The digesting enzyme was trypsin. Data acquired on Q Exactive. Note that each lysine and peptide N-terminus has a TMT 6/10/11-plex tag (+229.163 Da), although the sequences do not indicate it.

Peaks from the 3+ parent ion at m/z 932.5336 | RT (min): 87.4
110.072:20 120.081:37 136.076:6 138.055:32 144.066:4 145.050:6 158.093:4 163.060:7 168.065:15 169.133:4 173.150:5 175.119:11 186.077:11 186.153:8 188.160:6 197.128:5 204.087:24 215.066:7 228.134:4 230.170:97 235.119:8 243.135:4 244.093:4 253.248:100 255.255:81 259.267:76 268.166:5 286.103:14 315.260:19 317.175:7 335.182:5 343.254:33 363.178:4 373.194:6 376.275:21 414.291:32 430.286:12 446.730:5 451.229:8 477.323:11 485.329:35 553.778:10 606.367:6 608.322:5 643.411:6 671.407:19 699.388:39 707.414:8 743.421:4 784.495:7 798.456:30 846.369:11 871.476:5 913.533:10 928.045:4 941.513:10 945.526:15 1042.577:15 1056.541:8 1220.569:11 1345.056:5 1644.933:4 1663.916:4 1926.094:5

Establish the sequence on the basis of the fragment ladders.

The 3+ precursor at m/z 932.5336 corresponds to a neutral mass of 2794.579 Da.

With water plus a proton (19.018) as the starting point, the y ladder from the C-terminus reads:
y1 376.275: +357.257 = K(+229.16)
y2 477.323: +101.048 = T
y3 606.367: +129.044 = E
y4 707.414: +101.047 = T
y6 941.513: +234.099 = a gap (could be A + Y, or F + S, or H + P, in either order)
y7 1056.541: +115.028 = D
The whole peptide (MH+) lies 1739.05 above the last y ion, matching a stretch of undetermined residues

b ladder as read from the N-terminus, with a proton (1.007) as the base:
b1 343.254: +342.247 = L/I with the terminal +229.16
b2 414.291: +71.037 = A
b3 485.329: +71.038 = A
b4 671.407: +186.078 = W
b5 784.495: +113.088 = L/I
b6 913.533: +129.038 = E
b7 1042.577: +129.044 = E
b? 1926.094: +883.517 = a stretch of undetermined residues

The complement of y 1056.541 lies 697.48 from b 1042.577: a stretch of undetermined residues
The complement of y 941.513 lies 71.01 from b 1926.094: A
The complement of y 707.414 lies 163.09 from b 1926.094: Y

These steps get as far as LAAWLEE<gap 697.48>DAYTETK, leaving the gaps open. L is written for L/I.

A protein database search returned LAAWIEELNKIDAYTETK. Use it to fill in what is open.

697.48 Da is LNK(tmt)I, whose residues add up to 697.469.
Whole peptide: calculated 2794.573 Da, measured 2794.579.

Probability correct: 0.99
Assignments:
- y_1, 376.28
- y_2, 477.32
- y_3, 606.37
- y_4, 707.41
- y_6, 941.51
- y_7, 1056.54
- b_1, 343.25
- b_2, 414.29
- b_3, 485.33
- b_4, 671.41
- b_5, 784.50
- b_6, 913.53
- b_7, 1042.58
- b_12^2, 928.05
- b_13, 1926.09
- a_1, 315.26
- a_4, 643.41
- Y immonium, 136.08
- cleaved tag, 230.17